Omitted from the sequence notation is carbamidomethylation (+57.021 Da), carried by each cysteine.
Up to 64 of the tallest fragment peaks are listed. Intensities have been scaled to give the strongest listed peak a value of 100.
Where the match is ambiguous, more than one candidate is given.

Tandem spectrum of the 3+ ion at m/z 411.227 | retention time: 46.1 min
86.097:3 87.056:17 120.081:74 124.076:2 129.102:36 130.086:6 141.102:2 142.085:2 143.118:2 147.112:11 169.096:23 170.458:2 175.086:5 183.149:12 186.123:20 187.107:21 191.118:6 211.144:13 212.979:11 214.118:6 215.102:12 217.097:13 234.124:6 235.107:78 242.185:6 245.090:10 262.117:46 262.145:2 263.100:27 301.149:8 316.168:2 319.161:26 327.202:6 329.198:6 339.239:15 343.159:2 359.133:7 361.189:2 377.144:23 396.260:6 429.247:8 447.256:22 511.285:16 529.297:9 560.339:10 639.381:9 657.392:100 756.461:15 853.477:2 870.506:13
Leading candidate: VDFNVPLKGDK 0.99
Intensity explained: 87% | Backbone bonds with an ion: 8 of 10 | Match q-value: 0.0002 | From protein: Phosphoglycerate kinase (DPMN_103136, A0A9D4H9A4) | Taxon: Dreissena polymorpha
Peak annotations:
86.097 → imm. L/I
87.056 → imm. N
120.081 → imm. F
129.102 → y1-H2O
130.086 → y1-NH3
147.112 → y1
183.149 → int. PL-CO
186.123 → int. KG
187.107 → a2
211.144 → int. PL
214.118 → int. NV
215.102 → b2
234.124 → int. FN-CO
235.107 → int. DF-CO
242.185 → int. LK
262.117 → int. FN
263.100 → int. DF
301.149 → y3-H2O
319.161 → y3
329.198 → y6(2+)
339.239 → int. PLK
361.189 → int. FNV
377.144 → int. DFN
396.260 → int. PLKG
429.247 → y4-H2O
447.256 → y4
511.285 → int. PLKGD
560.339 → y5
639.381 → y6-H2O
657.392 → y6
756.461 → y7
853.477 → y8-NH3
870.506 → y8

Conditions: Derived from Dreissena polymorpha. Cleaved with trypsin. Measured on Q Exactive.